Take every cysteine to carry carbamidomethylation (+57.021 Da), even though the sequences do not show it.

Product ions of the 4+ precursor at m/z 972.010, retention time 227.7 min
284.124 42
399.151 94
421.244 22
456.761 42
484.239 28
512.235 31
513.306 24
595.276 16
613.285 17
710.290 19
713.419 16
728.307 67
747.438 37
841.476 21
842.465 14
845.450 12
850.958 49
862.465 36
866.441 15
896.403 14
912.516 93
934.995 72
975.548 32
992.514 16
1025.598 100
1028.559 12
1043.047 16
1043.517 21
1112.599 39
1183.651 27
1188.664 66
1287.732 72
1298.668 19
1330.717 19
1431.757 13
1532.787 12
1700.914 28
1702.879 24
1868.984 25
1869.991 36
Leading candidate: [Acetyl]-KGSITSVQAIYVPADDLTDPAPATTFAHLDATTVLSR (0.90)
Monoisotopic mass: 3883.9844 Da
Cleavages seen: 13 of 36
Protein's organism: Homo sapiens
Measured neutral mass: 3884.011 Da
Stretches of unproven order: K1-V12, P13-L17, P20-A21, P22-A23, A31-R37
Peak labels:
284.124 42 (PAD internal)
399.151 94 (PADD internal)
421.244 22 (?)
456.761 42 (?)
484.239 28 (?)
512.235 31 (PADDL internal)
513.306 24 (?)
595.276 16 (?)
613.285 17 (PADDLT internal)
710.290 19 (?)
713.419 16 (?)
728.307 67 (?)
747.438 37 (y7)
841.476 21 (?)
842.465 14 (?)
845.450 12 (y8-NH3)
850.958 49 (y16^2+)
862.465 36 (y8)
866.441 15 (?)
896.403 14 (?)
912.516 93 (?)
934.995 72 (y18^2+)
975.548 32 (y9)
992.514 16 (y19^2+)
1025.598 100 (?)
1028.559 12 (?)
1043.047 16 (y20^2+)
1043.517 21 (?)
1112.599 39 (y10)
1183.651 27 (y11)
1188.664 66 (?)
1287.732 72 (?)
1298.668 19 (y25^2+)
1330.717 19 (y12)
1431.757 13 (y13)
1532.787 12 (y14)
1700.914 28 (y16)
1702.879 24 (?)
1868.984 25 (y18)
1869.991 36 (y18 13C)

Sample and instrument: Sample species: Homo sapiens. The sample: material: eutopic endometrial stromal cells; clinical group: control (no endometriosis); method: SILAC spike-in standard, Q Exactive LC-MS/MS. Proteins were cut into peptides with trypsin. These are HCD spectra.